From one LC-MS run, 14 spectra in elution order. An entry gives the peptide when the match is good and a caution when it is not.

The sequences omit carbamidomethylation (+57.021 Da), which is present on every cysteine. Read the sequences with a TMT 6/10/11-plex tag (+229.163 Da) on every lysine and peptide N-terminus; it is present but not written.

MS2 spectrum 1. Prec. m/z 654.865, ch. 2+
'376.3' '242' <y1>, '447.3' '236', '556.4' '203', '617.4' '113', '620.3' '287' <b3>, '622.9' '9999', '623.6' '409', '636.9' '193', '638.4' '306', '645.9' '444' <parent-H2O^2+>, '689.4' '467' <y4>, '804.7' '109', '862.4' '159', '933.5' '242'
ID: QDM[+15.9949]LAEK
Probability: 0.75
Other possibilities: QDFPSEK (0.10)
Measured neutral mass: 1307.715 Da

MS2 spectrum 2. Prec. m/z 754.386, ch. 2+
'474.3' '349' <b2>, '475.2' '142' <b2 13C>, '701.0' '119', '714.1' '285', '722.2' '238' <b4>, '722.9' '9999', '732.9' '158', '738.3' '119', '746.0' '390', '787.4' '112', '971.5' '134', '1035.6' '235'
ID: EDM[+15.9949]TPLNLSSR
Probability: 0.60
Other possibilities: nothing close
Measured neutral mass: 1506.757 Da

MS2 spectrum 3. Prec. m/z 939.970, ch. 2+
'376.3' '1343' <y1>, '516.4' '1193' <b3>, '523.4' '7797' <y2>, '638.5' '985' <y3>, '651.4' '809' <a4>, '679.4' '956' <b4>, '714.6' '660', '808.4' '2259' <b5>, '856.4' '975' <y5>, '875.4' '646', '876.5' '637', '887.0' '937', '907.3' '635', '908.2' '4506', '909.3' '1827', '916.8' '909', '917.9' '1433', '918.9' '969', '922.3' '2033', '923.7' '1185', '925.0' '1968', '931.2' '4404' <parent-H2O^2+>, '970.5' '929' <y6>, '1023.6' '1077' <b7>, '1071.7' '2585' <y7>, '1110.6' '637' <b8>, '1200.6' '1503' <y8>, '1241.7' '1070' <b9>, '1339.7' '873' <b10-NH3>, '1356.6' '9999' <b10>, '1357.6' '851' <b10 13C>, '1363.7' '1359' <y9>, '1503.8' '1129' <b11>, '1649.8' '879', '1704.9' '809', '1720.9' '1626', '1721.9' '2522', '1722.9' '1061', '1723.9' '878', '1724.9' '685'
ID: GTQYETNSMDFK
Probability: 0.99
Other possibilities: nothing close
Chemical formula: C76[13C]8H129N17[15N]2O27S; Theoretical neutral mass: 1877.9235 Da; Backbone bonds with an ion: 9 of 11; Protein match: Cadherin-4 (CDH4, P55283); Measured neutral mass: 1877.925 Da

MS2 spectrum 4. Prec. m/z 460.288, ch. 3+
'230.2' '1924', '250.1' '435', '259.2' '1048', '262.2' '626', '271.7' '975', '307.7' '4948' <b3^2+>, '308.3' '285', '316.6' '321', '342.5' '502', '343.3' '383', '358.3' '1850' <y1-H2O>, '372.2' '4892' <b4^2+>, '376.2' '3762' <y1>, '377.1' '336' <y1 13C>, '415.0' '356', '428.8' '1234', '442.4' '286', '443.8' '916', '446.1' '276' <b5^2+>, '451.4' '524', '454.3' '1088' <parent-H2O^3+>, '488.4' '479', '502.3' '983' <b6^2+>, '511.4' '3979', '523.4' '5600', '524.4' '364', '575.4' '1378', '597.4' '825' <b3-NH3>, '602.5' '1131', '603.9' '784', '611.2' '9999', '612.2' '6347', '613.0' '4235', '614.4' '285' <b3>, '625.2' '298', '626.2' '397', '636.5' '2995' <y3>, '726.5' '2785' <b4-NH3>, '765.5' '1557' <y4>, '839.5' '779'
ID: LDREFLK
Probability: 0.60
Other possibilities: LDRELFK (0.35)
Measured neutral mass: 1377.842 Da

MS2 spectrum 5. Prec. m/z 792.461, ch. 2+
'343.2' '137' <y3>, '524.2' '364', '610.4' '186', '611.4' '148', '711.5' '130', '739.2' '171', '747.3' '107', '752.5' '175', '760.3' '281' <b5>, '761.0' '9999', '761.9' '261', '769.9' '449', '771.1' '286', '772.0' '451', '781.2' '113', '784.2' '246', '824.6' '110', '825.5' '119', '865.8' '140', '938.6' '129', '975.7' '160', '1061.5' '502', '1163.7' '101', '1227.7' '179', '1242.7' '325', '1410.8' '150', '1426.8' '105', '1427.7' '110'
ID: QAM[+15.9949]AILTPAVPAR
Probability: 0.90
Other possibilities: nothing close
Chemical formula: C67[13C]4H123N18[15N]O19S; Theoretical neutral mass: 1582.9068 Da; Backbone bonds with an ion: 2 of 12; Protein match: Transformation/transcription domain-associated protein (TRRAP, Q9Y4A5); Measured neutral mass: 1582.907 Da

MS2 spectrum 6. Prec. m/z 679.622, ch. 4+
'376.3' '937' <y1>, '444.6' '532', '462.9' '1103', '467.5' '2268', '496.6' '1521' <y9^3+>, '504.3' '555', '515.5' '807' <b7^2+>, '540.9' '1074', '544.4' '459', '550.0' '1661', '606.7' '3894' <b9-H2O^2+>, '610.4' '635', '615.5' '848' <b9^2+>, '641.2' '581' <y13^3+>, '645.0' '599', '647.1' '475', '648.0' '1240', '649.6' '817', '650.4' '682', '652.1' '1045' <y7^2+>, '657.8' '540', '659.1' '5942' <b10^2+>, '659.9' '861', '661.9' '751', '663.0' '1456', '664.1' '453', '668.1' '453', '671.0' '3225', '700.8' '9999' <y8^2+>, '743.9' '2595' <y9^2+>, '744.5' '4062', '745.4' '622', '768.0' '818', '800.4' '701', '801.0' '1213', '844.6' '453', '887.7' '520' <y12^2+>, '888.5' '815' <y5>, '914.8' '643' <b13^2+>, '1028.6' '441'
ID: SFTETM[+15.9949]SSLSPGKPWQTK
Probability: 0.90
Other possibilities: nothing close
Chemical formula: C113[13C]12H198N25[15N]3O36S; Theoretical neutral mass: 2714.4558 Da; Backbone bonds with an ion: 8 of 17; Protein match: MYG1 exonuclease (MYG1, Q9HB07); Measured neutral mass: 2714.459 Da

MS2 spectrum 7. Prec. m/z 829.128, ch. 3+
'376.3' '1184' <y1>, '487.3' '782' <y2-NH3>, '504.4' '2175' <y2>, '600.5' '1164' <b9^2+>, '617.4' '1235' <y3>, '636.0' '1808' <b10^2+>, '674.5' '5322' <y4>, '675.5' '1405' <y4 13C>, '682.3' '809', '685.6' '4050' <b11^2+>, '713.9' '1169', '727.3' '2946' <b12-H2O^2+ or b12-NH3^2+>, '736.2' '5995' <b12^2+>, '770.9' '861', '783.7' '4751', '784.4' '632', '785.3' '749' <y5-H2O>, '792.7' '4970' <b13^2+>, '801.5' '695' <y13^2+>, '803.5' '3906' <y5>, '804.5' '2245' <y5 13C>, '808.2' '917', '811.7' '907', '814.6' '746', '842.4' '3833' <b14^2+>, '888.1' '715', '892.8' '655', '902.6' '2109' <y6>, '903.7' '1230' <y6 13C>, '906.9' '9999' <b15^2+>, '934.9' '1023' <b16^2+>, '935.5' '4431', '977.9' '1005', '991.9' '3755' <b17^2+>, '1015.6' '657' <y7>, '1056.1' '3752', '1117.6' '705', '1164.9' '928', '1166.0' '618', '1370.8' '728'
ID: GQRPESGEEAVTLVEGLQK
Probability: 0.99
Other possibilities: nothing close
Chemical formula: C101[13C]8H183N27[15N]2O36; Theoretical neutral mass: 2484.3590 Da; Backbone bonds with an ion: 11 of 18; Protein match: Zinc finger protein 202 (ZNF202, O95125); Measured neutral mass: 2484.362 Da

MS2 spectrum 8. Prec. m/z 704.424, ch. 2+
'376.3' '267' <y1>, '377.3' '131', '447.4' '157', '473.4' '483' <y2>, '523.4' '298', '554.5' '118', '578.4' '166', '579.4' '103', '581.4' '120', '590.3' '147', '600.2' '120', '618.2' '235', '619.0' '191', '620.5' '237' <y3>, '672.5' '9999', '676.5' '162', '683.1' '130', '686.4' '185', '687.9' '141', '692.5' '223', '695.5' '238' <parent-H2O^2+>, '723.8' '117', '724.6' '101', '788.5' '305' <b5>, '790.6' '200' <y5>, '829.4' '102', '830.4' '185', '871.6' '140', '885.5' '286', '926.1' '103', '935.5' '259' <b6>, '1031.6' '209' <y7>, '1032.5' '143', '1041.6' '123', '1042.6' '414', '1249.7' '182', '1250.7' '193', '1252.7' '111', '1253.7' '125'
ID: M[+15.9949]LQGIFPK
Probability: 0.90
Other possibilities: nothing close
Chemical formula: C60[13C]8H112N12[15N]2O15S; Theoretical neutral mass: 1406.8361 Da; Backbone bonds with an ion: 5 of 7; Protein match: Dedicator of cytokinesis protein 2 (DOCK2, Q92608); Measured neutral mass: 1406.833 Da

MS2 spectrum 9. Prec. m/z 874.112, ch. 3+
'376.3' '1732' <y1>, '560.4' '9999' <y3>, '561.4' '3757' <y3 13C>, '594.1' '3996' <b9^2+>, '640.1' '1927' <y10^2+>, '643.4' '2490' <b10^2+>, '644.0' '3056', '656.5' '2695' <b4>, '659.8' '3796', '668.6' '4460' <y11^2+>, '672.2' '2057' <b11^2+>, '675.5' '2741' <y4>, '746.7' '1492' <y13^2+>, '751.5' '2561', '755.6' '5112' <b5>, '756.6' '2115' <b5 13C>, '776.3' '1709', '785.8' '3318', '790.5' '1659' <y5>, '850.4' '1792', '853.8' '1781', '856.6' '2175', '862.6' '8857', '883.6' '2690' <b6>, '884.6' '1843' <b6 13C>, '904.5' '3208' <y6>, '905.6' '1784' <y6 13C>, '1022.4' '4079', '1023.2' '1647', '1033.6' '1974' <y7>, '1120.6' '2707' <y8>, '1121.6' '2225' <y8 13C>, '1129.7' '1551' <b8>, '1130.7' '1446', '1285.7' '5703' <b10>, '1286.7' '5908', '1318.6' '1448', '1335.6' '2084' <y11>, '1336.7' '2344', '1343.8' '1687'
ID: AELLVQMDGVGGTSENDDPSK
Probability: 0.99
Other possibilities: nothing close
Chemical formula: C104[13C]8H184N26[15N]2O41S; Theoretical neutral mass: 2619.3104 Da; Backbone bonds with an ion: 14 of 20; Protein match: Katanin p60 ATPase-containing subunit A1 (KATNA1, O75449); Measured neutral mass: 2619.314 Da

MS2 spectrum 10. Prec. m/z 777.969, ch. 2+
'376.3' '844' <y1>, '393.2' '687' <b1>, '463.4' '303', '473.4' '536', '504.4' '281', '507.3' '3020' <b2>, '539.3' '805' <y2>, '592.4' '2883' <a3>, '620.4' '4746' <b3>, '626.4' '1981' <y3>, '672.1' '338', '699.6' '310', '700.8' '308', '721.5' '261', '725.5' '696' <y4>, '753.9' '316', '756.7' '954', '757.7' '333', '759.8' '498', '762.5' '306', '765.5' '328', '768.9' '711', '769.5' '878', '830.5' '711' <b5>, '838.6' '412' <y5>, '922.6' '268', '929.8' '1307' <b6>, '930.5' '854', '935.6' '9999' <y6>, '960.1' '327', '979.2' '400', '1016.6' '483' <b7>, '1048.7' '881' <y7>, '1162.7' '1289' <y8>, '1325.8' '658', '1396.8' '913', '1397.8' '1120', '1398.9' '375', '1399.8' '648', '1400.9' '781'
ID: YNIPLVSYK
Probability: 0.99
Other possibilities: nothing close
Chemical formula: C69[13C]8H121N13[15N]2O18; Theoretical neutral mass: 1553.9223 Da; Backbone bonds with an ion: 8 of 8; Protein match: SNF-related serine/threonine-protein kinase (SNRK, Q9NRH2); Measured neutral mass: 1553.923 Da

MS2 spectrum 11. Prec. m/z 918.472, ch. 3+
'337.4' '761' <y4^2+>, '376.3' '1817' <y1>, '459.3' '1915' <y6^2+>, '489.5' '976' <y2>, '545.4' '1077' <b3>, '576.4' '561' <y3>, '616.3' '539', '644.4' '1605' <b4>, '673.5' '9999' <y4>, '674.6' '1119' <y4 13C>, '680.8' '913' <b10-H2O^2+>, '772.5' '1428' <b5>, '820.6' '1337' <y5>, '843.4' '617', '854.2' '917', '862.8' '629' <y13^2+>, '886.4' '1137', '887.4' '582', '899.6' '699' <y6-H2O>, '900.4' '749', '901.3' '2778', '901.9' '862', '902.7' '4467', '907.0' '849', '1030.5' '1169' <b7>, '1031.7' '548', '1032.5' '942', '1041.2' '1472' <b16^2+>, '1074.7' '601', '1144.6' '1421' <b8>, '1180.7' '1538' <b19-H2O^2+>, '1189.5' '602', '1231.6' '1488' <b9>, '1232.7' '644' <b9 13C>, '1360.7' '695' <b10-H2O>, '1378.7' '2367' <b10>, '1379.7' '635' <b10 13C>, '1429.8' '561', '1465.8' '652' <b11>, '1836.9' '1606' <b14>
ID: ESVVQEENSFSENQPFPSLK
Probability: 0.99
Other possibilities: nothing close
Chemical formula: C116[13C]8H191N27[15N]2O41; Theoretical neutral mass: 2752.3961 Da; Backbone bonds with an ion: 14 of 19; Protein match: Glycerophosphocholine phosphodiesterase GPCPD1 (GPCPD1, Q9NPB8); Measured neutral mass: 2752.394 Da

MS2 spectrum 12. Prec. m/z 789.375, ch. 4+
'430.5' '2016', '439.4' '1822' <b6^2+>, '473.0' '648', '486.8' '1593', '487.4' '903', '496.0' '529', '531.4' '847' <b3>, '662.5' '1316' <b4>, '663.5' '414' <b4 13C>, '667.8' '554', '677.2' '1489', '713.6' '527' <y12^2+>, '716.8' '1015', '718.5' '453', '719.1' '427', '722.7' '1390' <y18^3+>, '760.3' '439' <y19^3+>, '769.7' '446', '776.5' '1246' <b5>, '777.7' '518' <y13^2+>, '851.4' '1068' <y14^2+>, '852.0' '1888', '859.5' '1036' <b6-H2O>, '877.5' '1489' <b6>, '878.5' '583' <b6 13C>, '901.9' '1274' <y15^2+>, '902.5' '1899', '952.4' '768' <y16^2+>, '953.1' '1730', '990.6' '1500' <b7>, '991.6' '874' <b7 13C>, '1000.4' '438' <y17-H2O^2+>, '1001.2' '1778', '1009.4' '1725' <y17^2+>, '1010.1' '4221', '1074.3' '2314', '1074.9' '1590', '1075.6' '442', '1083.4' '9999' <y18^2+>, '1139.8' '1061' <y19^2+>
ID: STLMNTLFNTTFETEEASHHEACVR
Probability: 0.90
Other possibilities: nothing close
Chemical formula: C131[13C]4H209N36[15N]O46S2; Theoretical neutral mass: 3153.4698 Da; Backbone bonds with an ion: 11 of 24; Protein match: Septin-8 (SEPTIN8, Q92599); Measured neutral mass: 3153.471 Da

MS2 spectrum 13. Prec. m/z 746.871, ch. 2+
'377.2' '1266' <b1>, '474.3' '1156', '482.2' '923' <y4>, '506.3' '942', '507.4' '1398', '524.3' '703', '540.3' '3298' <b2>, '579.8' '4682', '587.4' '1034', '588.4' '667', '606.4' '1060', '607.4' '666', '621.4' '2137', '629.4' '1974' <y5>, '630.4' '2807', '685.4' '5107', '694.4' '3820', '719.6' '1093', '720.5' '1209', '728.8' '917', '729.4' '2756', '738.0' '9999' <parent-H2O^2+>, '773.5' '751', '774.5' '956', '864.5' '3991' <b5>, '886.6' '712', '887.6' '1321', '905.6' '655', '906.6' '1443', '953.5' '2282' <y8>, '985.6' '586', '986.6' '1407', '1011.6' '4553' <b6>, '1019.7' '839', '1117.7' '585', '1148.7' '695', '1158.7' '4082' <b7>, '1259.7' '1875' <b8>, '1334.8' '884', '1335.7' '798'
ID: FYPNLFM[+15.9949]TQS
Probability: 0.99
Other possibilities: nothing close
Chemical formula: C67[13C]4H102N13[15N]O19S; Theoretical neutral mass: 1491.7271 Da; Backbone bonds with an ion: 6 of 9; Protein match: Vacuolar protein-sorting-associated protein 36 (VPS36, Q86VN1); Measured neutral mass: 1491.727 Da

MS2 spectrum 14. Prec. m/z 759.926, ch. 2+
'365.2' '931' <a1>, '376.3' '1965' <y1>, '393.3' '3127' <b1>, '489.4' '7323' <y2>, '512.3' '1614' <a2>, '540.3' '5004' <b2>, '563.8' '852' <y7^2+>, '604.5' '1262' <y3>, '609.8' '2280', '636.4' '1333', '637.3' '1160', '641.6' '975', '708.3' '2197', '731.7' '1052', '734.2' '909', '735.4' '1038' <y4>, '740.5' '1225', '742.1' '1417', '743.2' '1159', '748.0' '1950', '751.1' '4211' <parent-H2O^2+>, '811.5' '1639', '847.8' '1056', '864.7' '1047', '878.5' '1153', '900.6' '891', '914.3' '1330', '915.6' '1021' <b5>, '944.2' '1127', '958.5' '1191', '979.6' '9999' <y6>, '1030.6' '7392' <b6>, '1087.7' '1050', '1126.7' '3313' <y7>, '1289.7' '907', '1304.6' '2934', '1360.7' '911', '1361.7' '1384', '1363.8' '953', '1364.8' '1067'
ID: YFPFMDLK
Probability: 0.99
Other possibilities: nothing close
Chemical formula: C69[13C]8H113N11[15N]2O16S; Theoretical neutral mass: 1517.8358 Da; Backbone bonds with an ion: 6 of 7; Protein match: Nuclear pore membrane glycoprotein 210 (NUP210, Q8TEM1); Measured neutral mass: 1517.837 Da

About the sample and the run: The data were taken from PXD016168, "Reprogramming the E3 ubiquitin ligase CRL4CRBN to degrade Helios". The sample was taken from Homo sapiens. Experimental condition: run type: fraction series; strain: Jurkat; material: cells; health: T-cell acute lymphoblastic leukemia cell line; time: 4 hours; tmt channels: vehicle (DMSO) x3, ALV1 1 µM, ALV2 1 µM; fraction: 9. Digestion: trypsin. The spectra come from Orbitrap Fusion Lumos, and fragmentation was by CID. Expect fragment mass errors of up to 0.5 m/z.